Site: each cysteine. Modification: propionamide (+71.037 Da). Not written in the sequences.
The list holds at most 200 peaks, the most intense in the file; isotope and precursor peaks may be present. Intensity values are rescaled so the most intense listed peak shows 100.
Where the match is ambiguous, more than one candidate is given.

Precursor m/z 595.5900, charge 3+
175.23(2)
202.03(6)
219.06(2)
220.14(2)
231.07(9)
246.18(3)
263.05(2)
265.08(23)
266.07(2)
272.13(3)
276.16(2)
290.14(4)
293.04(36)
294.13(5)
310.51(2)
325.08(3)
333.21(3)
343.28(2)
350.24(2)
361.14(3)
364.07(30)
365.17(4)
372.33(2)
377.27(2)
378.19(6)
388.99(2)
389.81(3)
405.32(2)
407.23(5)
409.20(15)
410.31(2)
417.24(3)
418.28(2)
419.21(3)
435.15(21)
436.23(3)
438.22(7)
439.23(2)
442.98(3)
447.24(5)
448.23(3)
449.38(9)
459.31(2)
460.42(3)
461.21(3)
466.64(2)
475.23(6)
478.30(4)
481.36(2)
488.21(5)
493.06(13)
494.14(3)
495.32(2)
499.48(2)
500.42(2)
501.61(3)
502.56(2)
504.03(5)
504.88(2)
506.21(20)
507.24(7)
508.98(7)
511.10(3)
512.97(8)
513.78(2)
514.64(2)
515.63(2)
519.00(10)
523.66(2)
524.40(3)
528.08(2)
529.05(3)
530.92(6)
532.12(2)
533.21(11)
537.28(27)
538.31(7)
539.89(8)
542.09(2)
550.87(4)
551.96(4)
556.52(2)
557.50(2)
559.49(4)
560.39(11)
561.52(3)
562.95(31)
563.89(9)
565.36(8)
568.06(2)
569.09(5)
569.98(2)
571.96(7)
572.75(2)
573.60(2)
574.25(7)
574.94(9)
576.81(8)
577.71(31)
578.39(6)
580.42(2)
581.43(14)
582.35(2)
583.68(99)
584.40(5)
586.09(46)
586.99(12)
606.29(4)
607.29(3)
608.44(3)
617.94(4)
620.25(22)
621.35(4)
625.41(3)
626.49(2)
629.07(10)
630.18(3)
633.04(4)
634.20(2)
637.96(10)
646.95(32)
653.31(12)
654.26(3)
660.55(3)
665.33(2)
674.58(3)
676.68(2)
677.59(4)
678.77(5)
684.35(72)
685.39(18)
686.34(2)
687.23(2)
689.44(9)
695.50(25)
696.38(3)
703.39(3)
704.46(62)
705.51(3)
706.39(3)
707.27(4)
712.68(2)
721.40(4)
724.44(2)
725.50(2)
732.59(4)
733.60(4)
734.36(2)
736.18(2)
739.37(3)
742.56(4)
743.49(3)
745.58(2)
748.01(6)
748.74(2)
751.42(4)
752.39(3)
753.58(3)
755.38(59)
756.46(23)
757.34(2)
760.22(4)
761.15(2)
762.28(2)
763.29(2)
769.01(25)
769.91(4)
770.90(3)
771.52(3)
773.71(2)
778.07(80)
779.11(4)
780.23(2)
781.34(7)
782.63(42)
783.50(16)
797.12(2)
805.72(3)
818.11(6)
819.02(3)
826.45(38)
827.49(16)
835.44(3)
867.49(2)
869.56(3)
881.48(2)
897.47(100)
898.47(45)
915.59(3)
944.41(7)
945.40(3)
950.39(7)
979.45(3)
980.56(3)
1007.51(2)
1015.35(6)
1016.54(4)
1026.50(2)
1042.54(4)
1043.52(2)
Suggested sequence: N[Deamidated]DFDLTKGDGTSNEDR
How sure: near certain, 98%
Modified residues: deamidation on N1
Precursor error: -0.8 ppm
Explained intensity: 26%
Bond coverage: 12 of 15
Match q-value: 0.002
Peak identities: 290.14 -> y2; 419.21 -> y3; 533.21 -> y4; 620.25 -> y5; 721.40 -> y6; 950.39 -> y9; 646.95 -> y12++; 704.46 -> y13++; 778.07 -> y14++; 519.00 -> y14+++; 231.07 -> b2; 378.19 -> b3; 493.06 -> b4; 606.29 -> b5; 707.27 -> b6; 1007.51 -> b9; 583.68 -> b11++; 581.43 -> y11-H2O++; 637.96 -> y12-H2O++; 695.50 -> y13-H2O++; 769.01 -> y14-H2O++; 494.14 -> b4 isotope; 621.35 -> y5 isotope

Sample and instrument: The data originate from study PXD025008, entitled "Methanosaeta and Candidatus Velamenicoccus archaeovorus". Experimental condition: run type: fraction series; organism: Methanosaeta and Candidatus Velamenicoccus archaeovorus (enrichment culture); material: cells; medium: methanogenic medium with limonene as carbon source; extract: 10 000 S pellet (10kS cells); fraction: gel slice 02. Protease used: trypsin. Mass spectrometer LTQ Orbitrap Velos, fragmentation CID. The fragment scans are low resolution (about ±0.5 m/z).